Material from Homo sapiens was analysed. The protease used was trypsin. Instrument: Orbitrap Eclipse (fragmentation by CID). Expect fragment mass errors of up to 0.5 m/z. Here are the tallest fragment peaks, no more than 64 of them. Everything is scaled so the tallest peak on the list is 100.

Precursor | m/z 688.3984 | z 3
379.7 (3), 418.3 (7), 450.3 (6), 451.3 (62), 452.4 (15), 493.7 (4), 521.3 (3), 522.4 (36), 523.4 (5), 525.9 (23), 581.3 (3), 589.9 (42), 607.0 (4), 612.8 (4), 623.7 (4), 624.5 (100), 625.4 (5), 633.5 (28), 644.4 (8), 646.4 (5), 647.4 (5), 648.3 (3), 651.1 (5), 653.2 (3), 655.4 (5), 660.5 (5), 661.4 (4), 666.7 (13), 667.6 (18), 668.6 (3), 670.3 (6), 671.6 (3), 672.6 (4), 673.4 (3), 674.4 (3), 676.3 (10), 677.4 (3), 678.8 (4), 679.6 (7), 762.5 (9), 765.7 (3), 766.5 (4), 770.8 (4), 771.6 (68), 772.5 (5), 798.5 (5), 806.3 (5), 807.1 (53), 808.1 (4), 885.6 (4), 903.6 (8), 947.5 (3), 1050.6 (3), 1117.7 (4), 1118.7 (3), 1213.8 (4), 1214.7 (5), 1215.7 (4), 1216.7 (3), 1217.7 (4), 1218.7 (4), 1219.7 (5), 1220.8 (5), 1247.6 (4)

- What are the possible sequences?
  {"(tmtpro)-ITQQQFQSIYAK(tmtpro)": 0.99}

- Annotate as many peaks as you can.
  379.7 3 ?
418.3 7 b1
450.3 6 ?
451.3 62 y1
452.4 15 y1 13C
493.7 4 ?
521.3 3 ?
522.4 36 y2
523.4 5 y2 13C
525.9 23 b6^2+
581.3 3 ?
589.9 42 b7^2+
607.0 4 ?
612.8 4 ?
623.7 4 ?
624.5 100 b8-18^2+
625.4 5 ?
633.5 28 b8^2+
644.4 8 ?
646.4 5 ?
647.4 5 b3
648.3 3 b3 13C
651.1 5 ?
653.2 3 ?
655.4 5 ?
660.5 5 ?
661.4 4 ?
666.7 13 ?
667.6 18 y3-18
668.6 3 y3-18 13C
670.3 6 ?
671.6 3 ?
672.6 4 ?
673.4 3 ?
674.4 3 ?
676.3 10 ?
677.4 3 ?
678.8 4 ?
679.6 7 ?
762.5 9 b10-18^2+
765.7 3 ?
766.5 4 ?
770.8 4 ?
771.6 68 b10^2+
772.5 5 ?
798.5 5 y4
806.3 5 ?
807.1 53 b11^2+
808.1 4 ?
885.6 4 ?
903.6 8 b5
947.5 3 ?
1050.6 3 b6
1117.7 4 ?
1118.7 3 ?
1213.8 4 ?
1214.7 5 ?
1215.7 4 ?
1216.7 3 ?
1217.7 4 ?
1218.7 4 ?
1219.7 5 ?
1220.8 5 ?
1247.6 4 b8-18

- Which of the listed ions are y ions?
  y1, y2 and y4.